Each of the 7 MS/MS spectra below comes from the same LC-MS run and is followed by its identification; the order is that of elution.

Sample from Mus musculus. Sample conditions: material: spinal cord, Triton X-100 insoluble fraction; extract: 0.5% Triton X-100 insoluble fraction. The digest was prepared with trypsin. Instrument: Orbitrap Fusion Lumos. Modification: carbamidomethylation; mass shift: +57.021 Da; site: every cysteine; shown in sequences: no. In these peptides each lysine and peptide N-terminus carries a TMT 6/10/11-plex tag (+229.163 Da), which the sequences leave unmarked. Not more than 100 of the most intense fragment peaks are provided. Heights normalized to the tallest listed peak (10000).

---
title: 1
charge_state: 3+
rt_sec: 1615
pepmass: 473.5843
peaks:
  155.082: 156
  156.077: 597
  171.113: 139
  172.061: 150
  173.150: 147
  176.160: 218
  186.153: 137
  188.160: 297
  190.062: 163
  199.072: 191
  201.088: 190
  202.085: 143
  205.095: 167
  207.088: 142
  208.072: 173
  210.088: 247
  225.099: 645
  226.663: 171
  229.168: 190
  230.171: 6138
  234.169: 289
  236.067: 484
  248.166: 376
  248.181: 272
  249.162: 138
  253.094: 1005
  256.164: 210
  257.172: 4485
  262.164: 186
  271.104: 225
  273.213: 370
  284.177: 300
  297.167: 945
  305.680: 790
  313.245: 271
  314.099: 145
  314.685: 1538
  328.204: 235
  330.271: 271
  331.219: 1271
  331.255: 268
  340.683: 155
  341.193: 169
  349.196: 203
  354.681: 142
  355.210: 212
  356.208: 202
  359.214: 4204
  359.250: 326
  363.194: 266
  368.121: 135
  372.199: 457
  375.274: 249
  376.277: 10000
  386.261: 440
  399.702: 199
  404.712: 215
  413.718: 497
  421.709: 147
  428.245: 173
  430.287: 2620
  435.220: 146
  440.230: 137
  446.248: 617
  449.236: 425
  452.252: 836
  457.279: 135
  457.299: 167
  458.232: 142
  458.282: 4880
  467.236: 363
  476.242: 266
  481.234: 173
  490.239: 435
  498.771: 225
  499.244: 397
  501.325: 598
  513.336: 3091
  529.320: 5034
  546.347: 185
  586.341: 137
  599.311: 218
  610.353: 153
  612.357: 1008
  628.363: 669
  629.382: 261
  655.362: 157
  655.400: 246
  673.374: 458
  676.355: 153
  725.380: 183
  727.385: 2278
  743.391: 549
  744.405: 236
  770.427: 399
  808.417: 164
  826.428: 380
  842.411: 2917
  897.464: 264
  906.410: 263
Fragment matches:
* 376.277 = y1 +K
* 513.336 = y2 +H
* 257.172 = y2^2+
* 628.363 = y3 +D
* 314.685 = y3^2+
* 743.391 = y4 +D
* 372.199 = y4^2+
* 481.234 = y6^2+ +AM[Oxidation]
* 359.214 = b1 +E
* 458.282 = b2 +V
* 529.320 = b3 +A
* 676.355 = b4 +M[Oxidation]
* 906.410 = b6 +DD
* 359.250 = y1-NH3
* 610.353 = y3-H2O
* 305.680 = y3-H2O^2+
* 725.380 = y4-H2O
* 363.194 = y4-H2O^2+
* 826.428 = y5-CH4SO
* 897.464 = y6-CH4SO
* 449.236 = y6-CH4SO^2+
* 612.357 = b4-CH4SO
* 727.385 = b5-CH4SO
* 842.411 = b6-CH4SO
* 331.219 = a1
* 430.287 = a2
* 501.325 = a3
* 452.252 = p-CH4SO^3+
* 171.113 = internal-VA
* 225.099 = internal-DH-CO
* 253.094 = internal-DH
* 368.121 = internal-DDH
* 230.171 = tag ion
Interpretation: EVAM[Oxidation]DDHK [confident]

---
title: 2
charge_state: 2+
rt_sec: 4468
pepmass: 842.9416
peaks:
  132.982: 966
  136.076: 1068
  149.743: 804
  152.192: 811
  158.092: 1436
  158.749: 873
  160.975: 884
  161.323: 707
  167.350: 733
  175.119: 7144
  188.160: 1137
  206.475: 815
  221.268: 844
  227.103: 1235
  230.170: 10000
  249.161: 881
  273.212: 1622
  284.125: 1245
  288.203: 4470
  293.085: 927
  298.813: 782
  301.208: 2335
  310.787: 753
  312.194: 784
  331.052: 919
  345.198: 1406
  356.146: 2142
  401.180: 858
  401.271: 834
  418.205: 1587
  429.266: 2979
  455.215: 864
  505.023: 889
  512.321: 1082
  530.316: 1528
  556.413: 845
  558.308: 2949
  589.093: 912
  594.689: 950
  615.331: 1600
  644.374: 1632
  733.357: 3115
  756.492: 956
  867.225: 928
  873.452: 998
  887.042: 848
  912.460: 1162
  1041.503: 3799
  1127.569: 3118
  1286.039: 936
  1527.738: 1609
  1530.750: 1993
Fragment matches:
* 175.119 = y1 +R
* 418.205 = y4 +GGE
* 644.374 = y6 +II
* 1127.569 = y11
* 301.208 = b1 +A
* 429.266 = b2 +Q
* 558.308 = b3 +E
* 615.331 = b4 +G
* 912.460 = b7 +PEA
* 1041.503 = b8 +E
* 158.092 = y1-NH3
* 401.180 = y4-NH3
* 273.212 = a1
* 401.271 = a2
* 530.316 = a3
* 284.125 = internal-EGP
* 230.170 = tag ion
Interpretation: AQEGPEAEIIGGER [confident]

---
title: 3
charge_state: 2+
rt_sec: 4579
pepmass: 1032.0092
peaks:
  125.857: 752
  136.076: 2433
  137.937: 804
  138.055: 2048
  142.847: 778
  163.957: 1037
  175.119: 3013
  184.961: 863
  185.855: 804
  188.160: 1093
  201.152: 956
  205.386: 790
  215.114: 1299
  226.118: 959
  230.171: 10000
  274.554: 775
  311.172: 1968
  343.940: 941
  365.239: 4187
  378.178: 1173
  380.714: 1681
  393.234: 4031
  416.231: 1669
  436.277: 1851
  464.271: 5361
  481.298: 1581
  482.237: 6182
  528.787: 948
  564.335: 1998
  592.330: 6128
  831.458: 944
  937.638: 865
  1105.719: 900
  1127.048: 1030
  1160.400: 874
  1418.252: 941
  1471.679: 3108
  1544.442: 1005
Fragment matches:
* 175.119 = y1 +R
* 482.237 = y4 +SYG
* 1471.679 = y15
* 393.234 = b1 +Y
* 464.271 = b2 +A
* 592.330 = b3 +Q
* 831.458 = b6 +PAA
* 215.114 = y2-NH3
* 378.178 = y3-NH3
* 365.239 = a1
* 436.277 = a2
* 564.335 = a3
* 226.118 = internal-QP
* 311.172 = internal-PAAA
* 136.076 = imm(Y)
* 230.171 = tag ion
Interpretation: YAQPAAATAAAYSDSYGR [fairly confident]

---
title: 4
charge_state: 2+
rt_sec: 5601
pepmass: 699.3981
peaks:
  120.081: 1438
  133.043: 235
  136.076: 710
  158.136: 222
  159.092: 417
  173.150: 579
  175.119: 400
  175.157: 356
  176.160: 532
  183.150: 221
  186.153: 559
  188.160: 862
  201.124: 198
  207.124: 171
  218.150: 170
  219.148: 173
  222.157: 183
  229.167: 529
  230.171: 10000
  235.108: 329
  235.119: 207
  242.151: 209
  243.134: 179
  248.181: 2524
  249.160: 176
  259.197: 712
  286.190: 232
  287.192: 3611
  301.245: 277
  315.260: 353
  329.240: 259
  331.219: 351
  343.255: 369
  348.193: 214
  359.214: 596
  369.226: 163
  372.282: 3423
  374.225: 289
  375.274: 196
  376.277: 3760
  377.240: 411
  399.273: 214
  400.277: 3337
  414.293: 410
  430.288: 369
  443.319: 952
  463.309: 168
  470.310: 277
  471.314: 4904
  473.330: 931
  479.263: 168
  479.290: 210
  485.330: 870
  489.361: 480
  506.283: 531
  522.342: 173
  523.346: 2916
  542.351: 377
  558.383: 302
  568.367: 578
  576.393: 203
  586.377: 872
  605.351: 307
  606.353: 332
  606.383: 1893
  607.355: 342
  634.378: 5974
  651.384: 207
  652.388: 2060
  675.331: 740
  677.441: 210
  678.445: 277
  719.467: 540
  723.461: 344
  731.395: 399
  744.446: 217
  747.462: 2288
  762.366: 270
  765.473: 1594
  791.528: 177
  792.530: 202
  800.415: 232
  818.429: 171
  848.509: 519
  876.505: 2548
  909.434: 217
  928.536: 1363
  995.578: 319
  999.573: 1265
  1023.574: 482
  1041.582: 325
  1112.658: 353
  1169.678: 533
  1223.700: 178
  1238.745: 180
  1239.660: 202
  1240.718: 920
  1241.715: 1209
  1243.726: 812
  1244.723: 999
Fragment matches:
* 376.277 = y1 +K
* 489.361 = y2 +L
* 723.461 = y4 +SF
* 287.192 = b1 +G
* 374.225 = b2 +S
* 675.331 = b4 +WD
* 762.366 = b5 +S
* 909.434 = b6 +F
* 259.197 = a1
* 120.081 = imm(F)
* 159.092 = imm(W)
* 230.171 = tag ion
Interpretation: GSWDSFLK [fairly confident]
Probably mixed in: GIAYIEFK (2+, m/z 699.93): b2 400.277, b3 471.314, y2 523.346, b4 634.378, y3 652.388, b5 747.462, y4 765.473, b6 876.505, y5 928.536, y6 999.573, b7 1023.574, y7 1112.658

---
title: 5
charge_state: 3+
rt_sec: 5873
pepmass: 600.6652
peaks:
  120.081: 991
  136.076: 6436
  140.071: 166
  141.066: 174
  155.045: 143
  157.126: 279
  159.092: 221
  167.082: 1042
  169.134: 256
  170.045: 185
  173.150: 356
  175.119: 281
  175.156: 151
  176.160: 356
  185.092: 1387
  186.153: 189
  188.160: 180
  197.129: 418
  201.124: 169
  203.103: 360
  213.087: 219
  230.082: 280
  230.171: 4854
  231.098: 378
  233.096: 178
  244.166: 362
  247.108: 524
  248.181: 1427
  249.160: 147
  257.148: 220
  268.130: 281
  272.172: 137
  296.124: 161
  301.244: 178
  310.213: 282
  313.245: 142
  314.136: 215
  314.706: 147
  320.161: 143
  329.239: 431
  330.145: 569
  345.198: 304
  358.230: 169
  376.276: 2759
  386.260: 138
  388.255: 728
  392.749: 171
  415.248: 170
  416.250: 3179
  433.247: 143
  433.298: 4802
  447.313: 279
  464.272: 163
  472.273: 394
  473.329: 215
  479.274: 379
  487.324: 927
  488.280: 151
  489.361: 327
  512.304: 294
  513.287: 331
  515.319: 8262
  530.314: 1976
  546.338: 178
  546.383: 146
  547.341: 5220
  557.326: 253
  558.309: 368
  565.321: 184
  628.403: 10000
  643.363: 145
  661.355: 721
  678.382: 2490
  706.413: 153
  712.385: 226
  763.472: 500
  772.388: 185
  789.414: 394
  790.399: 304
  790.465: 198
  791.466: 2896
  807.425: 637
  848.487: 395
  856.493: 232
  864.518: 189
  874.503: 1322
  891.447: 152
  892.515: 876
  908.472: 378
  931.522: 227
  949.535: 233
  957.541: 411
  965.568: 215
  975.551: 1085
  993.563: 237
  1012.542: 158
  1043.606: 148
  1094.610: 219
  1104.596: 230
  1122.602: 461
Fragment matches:
* 376.276 = y1 +K
* 433.298 = y2 +G
* 547.341 = y3 +N
* 678.382 = y4 +M
* 807.425 = y5 +E
* 908.472 = y6 +T
* 416.250 = b1 +W
* 515.319 = b2 +V
* 628.403 = b3 +I
* 791.466 = b4 +Y
* 892.515 = b5 +T
* 993.563 = b6 +T
* 1122.602 = b7 +E
* 530.314 = y3-NH3
* 661.355 = y4-NH3
* 789.414 = y5-H2O
* 790.399 = y5-NH3
* 891.447 = y6-NH3
* 874.503 = b5-H2O
* 975.551 = b6-H2O
* 1104.596 = b7-H2O
* 388.255 = a1
* 487.324 = a2
* 763.472 = a4
* 864.518 = a5
* 965.568 = a6
* 1094.610 = a7
* 185.092 = internal-TT-H2O
* 203.103 = internal-TT
* 213.087 = internal-TE-H2O
* 231.098 = internal-TE
* 136.076 = imm(Y)
* 159.092 = imm(W)
* 230.171 = tag ion
Interpretation: WVIYTTEMNGK [confident]

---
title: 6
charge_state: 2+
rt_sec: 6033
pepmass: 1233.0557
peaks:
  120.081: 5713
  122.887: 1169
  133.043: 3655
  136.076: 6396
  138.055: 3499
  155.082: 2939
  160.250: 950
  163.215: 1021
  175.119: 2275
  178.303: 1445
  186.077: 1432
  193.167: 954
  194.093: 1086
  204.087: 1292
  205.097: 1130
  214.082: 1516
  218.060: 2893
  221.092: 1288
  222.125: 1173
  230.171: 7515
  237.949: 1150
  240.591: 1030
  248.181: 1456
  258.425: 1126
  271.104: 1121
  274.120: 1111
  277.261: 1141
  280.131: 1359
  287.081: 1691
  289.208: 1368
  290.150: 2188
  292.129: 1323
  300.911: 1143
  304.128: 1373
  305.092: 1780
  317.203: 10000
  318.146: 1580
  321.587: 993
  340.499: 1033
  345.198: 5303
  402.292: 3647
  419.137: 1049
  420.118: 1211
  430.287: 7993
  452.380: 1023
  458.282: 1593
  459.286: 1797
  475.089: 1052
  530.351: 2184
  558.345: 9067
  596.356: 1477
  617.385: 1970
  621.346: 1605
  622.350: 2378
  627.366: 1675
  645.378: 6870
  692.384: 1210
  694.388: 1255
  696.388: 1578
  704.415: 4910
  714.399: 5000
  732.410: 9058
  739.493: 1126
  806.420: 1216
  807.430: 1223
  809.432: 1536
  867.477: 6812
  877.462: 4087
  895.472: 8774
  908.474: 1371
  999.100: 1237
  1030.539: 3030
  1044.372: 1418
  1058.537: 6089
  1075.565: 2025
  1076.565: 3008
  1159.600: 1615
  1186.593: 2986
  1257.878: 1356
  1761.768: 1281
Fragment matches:
* 280.131 = y2 +NF
* 317.203 = b1 +S
* 430.287 = b2 +I
* 558.345 = b3 +Q
* 645.378 = b4 +S
* 732.410 = b5 +S
* 895.472 = b6 +Y
* 1058.537 = b7 +Y
* 1186.593 = b8 +Q
* 627.366 = b4-H2O
* 714.399 = b5-H2O
* 877.462 = b6-H2O
* 289.208 = a1
* 402.292 = a2
* 530.351 = a3
* 617.385 = a4
* 704.415 = a5
* 867.477 = a6
* 1030.539 = a7
* 155.082 = internal-PG
* 205.097 = internal-GF
* 218.060 = internal-CG
* 221.092 = internal-GY
* 287.081 = internal-CGS-H2O
* 292.129 = internal-YQ
* 305.092 = internal-CGS
* 318.146 = internal-PGY
* 419.137 = internal-CGSN
* 120.081 = imm(F)
* 133.043 = imm(C(cam))
* 136.076 = imm(Y)
* 230.171 = tag ion
Interpretation: SIQSSYYQPGYSSGFCGSNF [fairly confident]

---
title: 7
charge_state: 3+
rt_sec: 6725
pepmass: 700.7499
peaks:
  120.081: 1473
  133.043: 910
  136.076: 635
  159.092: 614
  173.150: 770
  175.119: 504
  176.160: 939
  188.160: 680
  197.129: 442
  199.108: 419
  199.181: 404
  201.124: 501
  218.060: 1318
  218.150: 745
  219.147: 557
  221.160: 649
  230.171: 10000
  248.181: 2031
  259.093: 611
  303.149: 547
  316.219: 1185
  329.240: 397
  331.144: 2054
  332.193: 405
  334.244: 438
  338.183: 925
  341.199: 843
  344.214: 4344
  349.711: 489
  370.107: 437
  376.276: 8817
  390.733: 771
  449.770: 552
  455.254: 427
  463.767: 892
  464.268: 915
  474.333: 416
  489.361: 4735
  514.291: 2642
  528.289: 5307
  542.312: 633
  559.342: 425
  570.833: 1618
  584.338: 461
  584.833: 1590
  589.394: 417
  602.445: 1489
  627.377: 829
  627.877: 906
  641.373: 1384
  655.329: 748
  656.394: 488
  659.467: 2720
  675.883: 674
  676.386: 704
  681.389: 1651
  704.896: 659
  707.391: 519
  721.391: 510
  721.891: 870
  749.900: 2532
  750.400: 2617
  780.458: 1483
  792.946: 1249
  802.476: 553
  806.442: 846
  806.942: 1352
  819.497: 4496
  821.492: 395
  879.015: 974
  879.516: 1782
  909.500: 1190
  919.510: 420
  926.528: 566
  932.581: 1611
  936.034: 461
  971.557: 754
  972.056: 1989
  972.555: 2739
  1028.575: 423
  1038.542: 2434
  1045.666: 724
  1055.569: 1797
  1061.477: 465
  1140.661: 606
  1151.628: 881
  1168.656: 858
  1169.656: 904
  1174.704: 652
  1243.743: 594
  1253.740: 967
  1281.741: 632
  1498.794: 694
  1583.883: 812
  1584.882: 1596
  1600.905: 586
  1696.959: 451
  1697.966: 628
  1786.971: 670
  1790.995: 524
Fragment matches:
* 376.276 = y1 +K
* 489.361 = y2 +I
* 602.445 = y3 +L
* 659.467 = y4 +G
* 819.497 = y5 +C
* 932.581 = y6 +I
* 1045.666 = y7 +I
* 1174.704 = y8 +E
* 879.015 = y13^2+
* 344.214 = b1 +N
* 542.312 = b3 +PT
* 349.711 = b4^2+ +R
* 926.528 = b6 +VE
* 463.767 = b6^2+
* 1055.569 = b7 +E
* 528.289 = b7^2+
* 1168.656 = b8 +I
* 584.833 = b8^2+
* 1281.741 = b9 +I
* 641.373 = b9^2+
* 721.391 = b10^2+ +C
* 1498.794 = b11 +G
* 749.900 = b11^2+
* 806.442 = b12^2+ +L
* 802.476 = y5-NH3
* 681.389 = b4-NH3
* 341.199 = b4-NH3^2+
* 780.458 = b5-NH3
* 390.733 = b5-NH3^2+
* 909.500 = b6-NH3
* 455.254 = b6-NH3^2+
* 1038.542 = b7-NH3
* 1151.628 = b8-NH3
* 316.219 = a1
* 1140.661 = a8
* 1253.740 = a9
* 199.108 = internal-PT
* 218.060 = internal-CG
* 259.093 = internal-EE
* 331.144 = internal-ICG
* 133.043 = imm(C(cam))
* 230.171 = tag ion
* 464.268 = b6^2+ M+1
* 721.891 = b10^2+ M+1
* 750.400 = b11^2+ M+1
* 806.942 = b12^2+ M+1
* 879.516 = y13^2+ M+1
* 1169.656 = b8 M+1
Interpretation: NPTRVEEIICGLIK [confident]